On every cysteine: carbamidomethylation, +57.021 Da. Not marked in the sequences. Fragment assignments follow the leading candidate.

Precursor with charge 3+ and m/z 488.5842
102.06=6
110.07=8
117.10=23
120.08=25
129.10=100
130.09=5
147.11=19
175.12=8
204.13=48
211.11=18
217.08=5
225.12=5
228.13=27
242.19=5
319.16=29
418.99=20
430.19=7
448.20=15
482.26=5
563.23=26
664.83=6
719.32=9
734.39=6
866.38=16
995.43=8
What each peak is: 102.06: imm(E); 120.08: imm(F); 129.10: y1-H2O; 130.09: y1-NH3; 147.11: y1; 204.13: y2; 211.11: b2-NH3; 228.13: b2; 242.19: internal LK; 319.16: y3; 430.19: y4-H2O; 448.20: y4; 563.23: y5; 719.32: y7; 866.38: y8; 995.43: y9
Best match: VQLKEFGVDEN(+0.98)GK (very strong, 99%)
Modifications: deamidation on N11 | Chemical formula: C64H102N16O23 | Precursor mass error: +0.3 ppm | Explained intensity: 81% | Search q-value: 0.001 | Protein: 30S ribosomal protein S1 (CCNA_03702, A0A0H3CCW5) | Residues the ladder does not order: V1-Q2, L3-K4, G7-V8

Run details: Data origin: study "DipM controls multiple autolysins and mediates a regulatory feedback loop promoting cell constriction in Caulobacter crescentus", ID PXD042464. Organism(s): Caulobacter vibrioides. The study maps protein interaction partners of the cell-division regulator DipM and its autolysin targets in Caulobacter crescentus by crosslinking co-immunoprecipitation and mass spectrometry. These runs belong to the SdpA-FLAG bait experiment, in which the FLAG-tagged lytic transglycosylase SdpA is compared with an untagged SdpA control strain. Conditions of this sample: strain: NA1000 derivative; material: cells; extract: anti-FLAG co-immunoprecipitation after formaldehyde crosslinking. enzyme=trypsin. Spectra from Q Exactive Plus, fragmentation method HCD.